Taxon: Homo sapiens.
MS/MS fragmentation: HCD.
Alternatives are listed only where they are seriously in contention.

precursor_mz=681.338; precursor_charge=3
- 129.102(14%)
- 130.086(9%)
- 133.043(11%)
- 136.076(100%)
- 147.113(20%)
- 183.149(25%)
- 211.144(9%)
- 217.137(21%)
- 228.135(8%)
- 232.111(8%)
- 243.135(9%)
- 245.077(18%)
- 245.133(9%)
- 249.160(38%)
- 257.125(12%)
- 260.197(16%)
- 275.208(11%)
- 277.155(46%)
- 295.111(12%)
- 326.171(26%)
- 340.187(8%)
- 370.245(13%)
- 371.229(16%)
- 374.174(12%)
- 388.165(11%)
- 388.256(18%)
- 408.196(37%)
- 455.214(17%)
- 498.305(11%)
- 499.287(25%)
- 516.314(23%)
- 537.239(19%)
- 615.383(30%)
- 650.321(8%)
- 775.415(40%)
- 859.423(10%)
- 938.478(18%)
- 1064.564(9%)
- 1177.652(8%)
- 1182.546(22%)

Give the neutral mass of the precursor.
Evaluating 3 × (m/z − 1.00728) gives 2040.992 Da.

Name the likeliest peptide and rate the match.
IYMIEPIDEYC[Carbamidomethyl]VQQLK 99%

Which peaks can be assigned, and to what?
y_1 +K 147.113, y_2 +L 260.197, y_3 +Q 388.256, y_4 +Q 516.314, y_5 +V 615.383, y_6 +C[Carbamidomethyl] 775.415, y_7 +Y 938.478, y_9 +DE 1182.546, b_2 +IY 277.155, b_3 +M 408.196, b_5 +IE 650.321, y_1-H2O 129.102, y_1-NH3 130.086, y_3-H2O 370.245, y_3-NH3 371.229, y_4-H2O 498.305, y_4-NH3 499.287, a_2 249.160, internal PI-CO 183.149, internal PI 211.144, internal MI-CO 217.137, internal VQ 228.135, internal IE 243.135, internal DE 245.077, internal MI 245.133, internal QQ 257.125, internal YM 295.111, internal PID 326.171, internal IEP 340.187, internal MIE 374.174, internal C[Carbamidomethyl]VQ 388.165, internal EPID 455.214, internal YMIE 537.239, imm C(cam) 133.043, imm Y 136.076

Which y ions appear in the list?
y1, y2, y3, y4, y5, y6, y7 and y9.

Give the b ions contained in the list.
b2, b3 and b5.

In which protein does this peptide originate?
Heat shock protein HSP 90-alpha (HSP90AA1, P07900), residues 519 to 534.